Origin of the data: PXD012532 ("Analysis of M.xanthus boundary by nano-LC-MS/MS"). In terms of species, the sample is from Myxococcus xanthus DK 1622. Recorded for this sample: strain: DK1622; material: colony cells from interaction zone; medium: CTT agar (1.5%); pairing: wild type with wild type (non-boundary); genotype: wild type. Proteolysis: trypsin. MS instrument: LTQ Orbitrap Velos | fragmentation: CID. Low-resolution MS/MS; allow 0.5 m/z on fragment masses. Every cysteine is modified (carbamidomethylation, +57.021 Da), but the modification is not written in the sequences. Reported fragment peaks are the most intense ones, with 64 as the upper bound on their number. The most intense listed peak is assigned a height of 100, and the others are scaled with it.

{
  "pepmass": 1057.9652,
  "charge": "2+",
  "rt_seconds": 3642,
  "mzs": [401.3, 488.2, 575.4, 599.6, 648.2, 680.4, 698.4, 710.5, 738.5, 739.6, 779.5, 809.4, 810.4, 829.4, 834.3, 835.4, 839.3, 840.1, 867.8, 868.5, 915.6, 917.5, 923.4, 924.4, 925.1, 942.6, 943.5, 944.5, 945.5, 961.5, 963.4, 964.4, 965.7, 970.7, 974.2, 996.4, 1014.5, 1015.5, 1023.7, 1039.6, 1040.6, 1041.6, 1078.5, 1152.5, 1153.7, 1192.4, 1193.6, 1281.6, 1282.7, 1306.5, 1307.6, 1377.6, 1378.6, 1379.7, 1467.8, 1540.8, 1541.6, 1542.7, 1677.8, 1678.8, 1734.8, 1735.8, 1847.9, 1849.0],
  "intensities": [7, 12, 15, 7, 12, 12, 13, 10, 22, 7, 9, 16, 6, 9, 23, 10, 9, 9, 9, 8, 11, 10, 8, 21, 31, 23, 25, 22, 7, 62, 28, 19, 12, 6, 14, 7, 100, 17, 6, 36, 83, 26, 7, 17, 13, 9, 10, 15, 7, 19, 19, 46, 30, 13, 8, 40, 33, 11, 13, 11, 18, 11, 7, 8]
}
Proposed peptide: APVLGHYANNDEWCSPER
Probability: 99%
Alternative assignments: -
Modified residues: only the fixed ones | Elemental formula: C91H131N27O30S | Calculated mass: 2113.9276 Da | Precursor mass error: -5.5 ppm | Intensity explained: 46% | Backbone bonds with an ion: 14 of 17 | Protein match: Dienelactone hydrolase family protein (MXAN_6883, Q1CX75) | Organism: Myxococcus xanthus | Precursor neutral mass: 2113.916 Da
Peak labels:
ion	m/z
y3	401.3
y4	488.2
b6	575.4
y5	648.2
y11-H2O++	680.4
a7	710.5
b7	738.5
b7 isotope	739.6
b8	809.4
b8 isotope	810.4
y6	834.3
y6 isotope	835.4
y13++	839.3
y14++	867.8
y15-H2O++	915.6
b9	923.4
y15++	924.4
y7	963.4
y7 isotope	964.4
y16++	974.2
y8	1078.5
b11	1152.5
y9	1192.4
b12	1281.6
b12 isotope	1282.7
y10	1306.5
y11	1377.6
y11 isotope	1378.6
b13	1467.8
y12	1540.8
y13	1677.8
y13 isotope	1678.8
y14	1734.8
y14 isotope	1735.8
y15	1847.9
y15 isotope	1849.0